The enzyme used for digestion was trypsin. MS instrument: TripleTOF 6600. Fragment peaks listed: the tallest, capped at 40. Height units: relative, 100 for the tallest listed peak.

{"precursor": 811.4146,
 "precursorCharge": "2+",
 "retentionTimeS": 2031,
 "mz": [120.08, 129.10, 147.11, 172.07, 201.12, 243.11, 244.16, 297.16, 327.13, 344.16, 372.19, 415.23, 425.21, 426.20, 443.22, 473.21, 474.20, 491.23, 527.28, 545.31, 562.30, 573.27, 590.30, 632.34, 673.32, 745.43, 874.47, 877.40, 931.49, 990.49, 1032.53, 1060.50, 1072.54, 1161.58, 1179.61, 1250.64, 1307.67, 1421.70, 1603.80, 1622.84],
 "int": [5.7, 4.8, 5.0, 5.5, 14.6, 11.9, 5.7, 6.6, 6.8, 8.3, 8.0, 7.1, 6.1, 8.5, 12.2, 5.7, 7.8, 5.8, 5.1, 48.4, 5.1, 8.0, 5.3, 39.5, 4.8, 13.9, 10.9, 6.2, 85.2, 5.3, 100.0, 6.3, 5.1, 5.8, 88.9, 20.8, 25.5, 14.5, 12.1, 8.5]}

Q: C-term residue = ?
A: Lysine, written K.

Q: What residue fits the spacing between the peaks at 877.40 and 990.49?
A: It works out to 113.09, which fits leucine or isoleucine (L/I) (residue mass 113.08).

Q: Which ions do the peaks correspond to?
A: Imm-F = 120.08; y1 = 147.11; int NG = 172.07; b2 = 201.12; int NGA = 243.11; b3-H2O = 297.16; int TNGA = 344.16; b4 = 372.19; a5 = 415.23; b5-H2O = 425.21; b5-NH3 = 426.20; b5 = 443.22; y5 = 545.31; b6-NH3 = 573.27; b6 = 590.30; y6 = 632.34; b7-H2O = 673.32; y7 = 745.43; y8 = 874.47; b9 = 877.40; y9 = 931.49; b10 = 990.49; y10 = 1032.53; b11-NH3 = 1060.50; y11-H2O = 1161.58; y11 = 1179.61; y12 = 1250.64; y13 = 1307.67; y14 = 1421.70

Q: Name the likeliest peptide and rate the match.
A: VTNGAFTGEISPGMIK [very strong]

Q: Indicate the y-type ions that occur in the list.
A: y1, y5, y6, y7, y8, y9, y10, y11, y12, y13 and y14.

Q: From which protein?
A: Triosephosphate isomerase (TPI1, P60174, Homo sapiens), residues 70 to 85.

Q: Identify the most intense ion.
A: m/z 1032.53 represents y10, namely the last 10 residues (TGEISPGMIK), charge 1+.

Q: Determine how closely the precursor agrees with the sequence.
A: The theoretical value, m/z 811.4163, yields a relative error of -2.2 ppm.